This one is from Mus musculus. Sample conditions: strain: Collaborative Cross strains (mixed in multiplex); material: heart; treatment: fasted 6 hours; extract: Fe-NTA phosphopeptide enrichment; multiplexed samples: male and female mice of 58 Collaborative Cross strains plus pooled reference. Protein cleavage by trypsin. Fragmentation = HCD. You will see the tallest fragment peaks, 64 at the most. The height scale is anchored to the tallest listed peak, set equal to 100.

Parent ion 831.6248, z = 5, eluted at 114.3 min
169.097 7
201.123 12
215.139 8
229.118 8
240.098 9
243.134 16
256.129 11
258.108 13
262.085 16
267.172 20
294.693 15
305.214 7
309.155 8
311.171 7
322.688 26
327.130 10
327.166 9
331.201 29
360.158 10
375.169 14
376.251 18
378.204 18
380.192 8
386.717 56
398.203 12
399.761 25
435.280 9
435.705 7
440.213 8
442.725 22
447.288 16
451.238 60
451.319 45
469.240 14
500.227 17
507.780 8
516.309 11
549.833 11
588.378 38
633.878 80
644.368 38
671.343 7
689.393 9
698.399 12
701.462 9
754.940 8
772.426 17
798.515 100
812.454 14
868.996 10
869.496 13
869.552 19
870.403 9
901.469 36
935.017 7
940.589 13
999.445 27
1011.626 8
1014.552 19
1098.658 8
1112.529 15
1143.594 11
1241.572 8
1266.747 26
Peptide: [TMTpro]-AAS[Phospho]QQEIEQSIETLNM[Oxidation]LMLDLEPASAAAPLHK[TMTpro]
Estimated probability: 55%
Alternative assignments: [TMTpro]-AAS[Phospho]QQEIEQSIETLNMLM[Oxidation]LDLEPASAAAPLHK[TMTpro], 45%
The peaks do not settle the modification site.
Taxon: Mus musculus
Precursor neutral mass: 4153.088 Da
Peak annotations, assuming the first: 169.097 internal PA, 201.123 internal SI, 215.139 internal TL, 229.118 internal LD, 240.098 internal QE-H2O, 243.134 internal EI, 256.129 internal PAS, 258.108 internal QE, 262.085 internal NM[Oxidation], 294.693 y2++, 305.214 whole tag, 311.171 internal AAAP, 327.166 internal PASA, 360.158 internal MLD, 375.169 internal LNM[Oxidation], 376.251 b1, 398.203 internal PASAA, 399.761 y4++, 435.280 y5++, 447.288 b2, 451.319 y1, 469.240 internal PASAAA, 516.309 b3-H3PO4, 549.833 y8++, 588.378 y2, 633.878 y10++, 644.368 b4-H3PO4, 689.393 y11-H2O++, 698.399 y11++, 701.462 y3, 754.940 y12++, 772.426 b5-H3PO4, 798.515 y4, 812.454 y13++, 868.996 y14++, 869.496 y14++ 13C, 869.552 y5, 870.403 b5, 901.469 b6-H3PO4, 940.589 y6, 999.445 b6, 1011.626 y7, 1014.552 b7-H3PO4, 1098.658 y8, 1112.529 b7, 1143.594 b8-H3PO4, 1241.572 b8, 1266.747 y10